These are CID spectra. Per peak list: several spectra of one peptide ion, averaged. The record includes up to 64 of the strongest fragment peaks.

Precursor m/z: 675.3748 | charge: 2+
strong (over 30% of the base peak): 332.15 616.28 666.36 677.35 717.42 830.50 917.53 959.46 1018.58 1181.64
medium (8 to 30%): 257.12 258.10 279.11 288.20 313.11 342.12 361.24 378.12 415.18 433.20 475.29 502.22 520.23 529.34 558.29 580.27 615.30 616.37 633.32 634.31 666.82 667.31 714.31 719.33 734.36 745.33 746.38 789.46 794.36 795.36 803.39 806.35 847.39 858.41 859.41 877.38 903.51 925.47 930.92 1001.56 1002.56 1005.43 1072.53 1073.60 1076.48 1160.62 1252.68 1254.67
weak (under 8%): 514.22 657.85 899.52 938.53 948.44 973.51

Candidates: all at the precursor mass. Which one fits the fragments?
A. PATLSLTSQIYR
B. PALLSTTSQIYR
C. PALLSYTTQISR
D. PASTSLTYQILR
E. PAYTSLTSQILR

PAYTSLTSQILR, listed as E.

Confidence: 99%
Peak assignments: 288.20 is y2, 332.15 is b3, 433.20 is b4, 502.22 is b5-H2O, 520.23 is b5, 529.34 is y4, 615.30 is b6-H2O, 616.37 is y5, 633.32 is b6, 666.36 is prec-H2O^2, 717.42 is y6, 734.36 is b7, 803.39 is b8-H2O, 830.50 is y7, 899.52 is y8-H2O, 917.53 is y8, 1001.56 is y9-NH3, 1002.56 is y9-NH3 13C, 1018.58 is y9, 1181.64 is y10, 1252.68 is y11